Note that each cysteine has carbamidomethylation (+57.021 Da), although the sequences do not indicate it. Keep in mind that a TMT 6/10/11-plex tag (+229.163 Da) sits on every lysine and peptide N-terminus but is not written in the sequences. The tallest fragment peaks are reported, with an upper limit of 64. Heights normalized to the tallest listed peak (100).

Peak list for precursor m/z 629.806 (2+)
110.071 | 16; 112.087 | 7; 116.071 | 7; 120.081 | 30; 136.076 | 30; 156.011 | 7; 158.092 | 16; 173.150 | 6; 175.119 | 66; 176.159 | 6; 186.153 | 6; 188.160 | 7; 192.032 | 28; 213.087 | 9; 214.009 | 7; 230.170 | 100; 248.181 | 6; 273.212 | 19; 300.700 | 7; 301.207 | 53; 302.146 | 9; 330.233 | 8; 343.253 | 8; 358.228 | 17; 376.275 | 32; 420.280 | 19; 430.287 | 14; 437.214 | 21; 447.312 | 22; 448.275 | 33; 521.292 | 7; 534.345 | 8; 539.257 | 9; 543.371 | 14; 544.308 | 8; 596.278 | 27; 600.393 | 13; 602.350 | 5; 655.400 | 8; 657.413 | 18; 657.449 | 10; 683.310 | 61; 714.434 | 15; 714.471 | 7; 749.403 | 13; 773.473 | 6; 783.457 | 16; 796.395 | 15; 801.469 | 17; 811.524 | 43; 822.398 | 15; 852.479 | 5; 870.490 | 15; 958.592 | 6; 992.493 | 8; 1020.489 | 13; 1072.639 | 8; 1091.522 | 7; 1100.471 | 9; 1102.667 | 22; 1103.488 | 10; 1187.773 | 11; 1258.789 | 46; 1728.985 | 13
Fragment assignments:
112.087,imm(R-NH3)
120.081,imm(F)
136.076,imm(Y)
158.092,y1-NH3
175.119,y1
230.170,whole tag
330.233,a1
358.228,b1
437.214,y3
544.308,b2
822.398,b4
Rank 1: QWYDFDR, probability 90%
Molecular formula: C56[13C]4H80N13[15N]O16; Theoretical neutral mass: 1257.5981 Da; Intensity explained: 28%; Bonds covered: 4 of 6; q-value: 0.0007; Protein match: E3 ubiquitin-protein ligase HECTD1 (HECTD1, Q9ULT8); Position in protein: 1042-1048; Taxon: Homo sapiens; Measured neutral mass: 1257.597 Da

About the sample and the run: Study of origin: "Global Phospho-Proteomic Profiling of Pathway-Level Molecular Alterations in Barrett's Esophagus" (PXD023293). The sample was sourced from Homo sapiens. The peptides come from proteins digested with trypsin. Instrument of acquisition: Q Exactive HF-X. Peaks come from MaxQuant's processed lists, in which most multiply charged fragments are given as 1+.